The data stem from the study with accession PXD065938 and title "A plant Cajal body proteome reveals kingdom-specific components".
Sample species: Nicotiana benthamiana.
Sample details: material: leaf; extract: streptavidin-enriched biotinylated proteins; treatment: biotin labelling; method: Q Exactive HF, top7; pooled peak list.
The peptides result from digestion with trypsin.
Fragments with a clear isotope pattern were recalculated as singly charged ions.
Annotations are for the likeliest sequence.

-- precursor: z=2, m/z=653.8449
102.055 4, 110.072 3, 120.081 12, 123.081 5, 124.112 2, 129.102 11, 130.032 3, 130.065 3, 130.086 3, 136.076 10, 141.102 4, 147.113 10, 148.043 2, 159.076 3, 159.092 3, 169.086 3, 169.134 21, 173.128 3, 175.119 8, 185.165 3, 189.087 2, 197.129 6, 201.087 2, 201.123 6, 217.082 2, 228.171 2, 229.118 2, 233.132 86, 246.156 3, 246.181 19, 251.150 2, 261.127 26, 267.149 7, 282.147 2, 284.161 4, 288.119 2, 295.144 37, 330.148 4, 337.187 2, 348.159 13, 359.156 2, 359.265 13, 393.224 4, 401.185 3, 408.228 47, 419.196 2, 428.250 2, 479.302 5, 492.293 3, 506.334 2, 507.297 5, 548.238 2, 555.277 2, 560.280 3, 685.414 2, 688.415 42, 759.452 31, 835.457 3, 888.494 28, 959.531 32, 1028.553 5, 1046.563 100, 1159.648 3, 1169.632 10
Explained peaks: y1 175.119; y2 246.156; y3 393.224; y4 492.293; y6 688.415; y7 759.452; y8 888.494; y9 959.531; y10 1046.563; y11 1159.648; b2 261.127; b3 348.159; b4 419.196; b5 548.238; y10-18 1028.553; b2-64 197.129; b3-64 284.161; b3-18 330.148; b4-18 401.185; b6-64 555.277; a2 233.132; internal-SA 159.076; internal-IS-28 173.128; internal-AE 201.087; internal-IS 201.123; internal-SAE 288.119; internal-SAEA 359.156; immonium E 102.055; immonium F 120.081
Possible identities:
1. M[+15.9949]ISAEAPVVFAR (99%)
PTMs: oxidation on M1
Chemical formula: C58H95N15O17S
Theoretical neutral mass: 1305.6751 Da
Bond coverage: 10 of 11
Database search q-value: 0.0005
Source protein: Nuclear transcription factor Y subunit C-9-like isoform X1 (LOC104238445, A0A1U7XNA8)